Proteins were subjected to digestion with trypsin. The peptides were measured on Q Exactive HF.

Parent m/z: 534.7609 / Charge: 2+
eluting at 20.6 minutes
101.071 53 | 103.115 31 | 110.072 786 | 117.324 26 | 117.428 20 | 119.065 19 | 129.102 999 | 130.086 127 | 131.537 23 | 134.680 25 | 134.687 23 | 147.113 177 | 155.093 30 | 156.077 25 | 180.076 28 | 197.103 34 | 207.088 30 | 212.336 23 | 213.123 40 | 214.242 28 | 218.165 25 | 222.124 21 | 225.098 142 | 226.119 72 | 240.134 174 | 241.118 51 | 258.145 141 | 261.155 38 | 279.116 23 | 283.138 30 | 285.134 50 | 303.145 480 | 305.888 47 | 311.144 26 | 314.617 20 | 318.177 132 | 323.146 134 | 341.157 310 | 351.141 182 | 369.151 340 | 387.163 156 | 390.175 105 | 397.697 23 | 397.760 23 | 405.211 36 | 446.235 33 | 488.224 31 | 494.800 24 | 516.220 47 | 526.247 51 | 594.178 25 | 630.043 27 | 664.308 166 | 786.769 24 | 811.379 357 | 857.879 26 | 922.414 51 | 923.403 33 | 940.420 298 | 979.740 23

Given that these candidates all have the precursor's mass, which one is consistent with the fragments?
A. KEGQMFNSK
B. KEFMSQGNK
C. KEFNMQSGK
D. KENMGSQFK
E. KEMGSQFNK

B fits best.

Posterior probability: 99%
Assigned peaks:
y1	147.11
y2	261.16
y3	318.18
y4	446.24
y6	664.31
y7	811.38
y8	940.42
b2	258.15
b3	405.21
b8	922.41
y1-H2O	129.10
y1-NH3	130.09
y8-NH3	923.40
b2-H2O	240.13
b2-NH3	241.12
b5-H2O 2+	303.15
parent-NH3 2+	526.25
int SQGN	387.16
immonium Q	101.07